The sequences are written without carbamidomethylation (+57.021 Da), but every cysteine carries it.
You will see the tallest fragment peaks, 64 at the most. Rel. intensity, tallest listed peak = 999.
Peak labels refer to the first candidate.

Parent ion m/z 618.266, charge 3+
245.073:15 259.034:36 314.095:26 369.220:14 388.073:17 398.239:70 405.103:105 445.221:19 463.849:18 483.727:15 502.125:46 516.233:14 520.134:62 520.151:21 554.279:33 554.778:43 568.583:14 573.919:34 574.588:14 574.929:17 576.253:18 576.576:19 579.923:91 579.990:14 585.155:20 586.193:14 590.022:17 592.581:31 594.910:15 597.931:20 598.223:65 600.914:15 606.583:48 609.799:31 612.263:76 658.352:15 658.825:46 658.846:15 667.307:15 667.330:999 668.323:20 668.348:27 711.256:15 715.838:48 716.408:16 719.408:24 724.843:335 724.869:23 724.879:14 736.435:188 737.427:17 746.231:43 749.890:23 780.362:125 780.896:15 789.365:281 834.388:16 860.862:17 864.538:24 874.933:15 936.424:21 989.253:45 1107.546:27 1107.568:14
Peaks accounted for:
ion	m/z
y4+	398.24
y7+ +PLQ	736.44
y8+ +K	864.54
y9+ +Y[Phospho]	1107.57
y9++	554.28
y11++ +PE	667.33
y12++ +D	724.84
y13++ +E	789.37
y14+++ +C	579.92
b3+ +DCE	405.10
b4+ +D	520.13
b6+ +PE	746.23
b7+ +Y[Phospho]	989.25
y7-NH3+	719.41
y10-H2O++	609.80
y11-NH3++	658.83
y12-H2O++	715.84
y13-H2O++	780.36
y14-NH3++	860.86
b4-H2O+	502.13
precursor-H2O+++	612.26
DPEY[Phospho] internal	585.16
PEY[Phospho]K internal	598.22
y9++ iso1	554.78
Best match: DCEDPEY[Phospho]KPLQGPPK, secure
Calculated monoisotopic mass: 1851.7750 Da
Bonds covered: 8 of 14
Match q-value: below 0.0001
Protein match: Chromodomain-helicase-DNA-binding protein 8 (CHD8, Q9HCK8)
Residues: 1690-1704
Taxon: Homo sapiens
Residues whose order the peaks leave open: P5-E6, P9-Q11, G12-K15

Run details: Organism: Homo sapiens. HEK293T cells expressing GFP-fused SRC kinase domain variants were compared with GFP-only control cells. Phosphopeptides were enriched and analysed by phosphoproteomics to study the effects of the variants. Sample details: strain: HEK293T; material: cell lysate; extract: TiO2 phosphopeptide enrichment. The protease here was trypsin.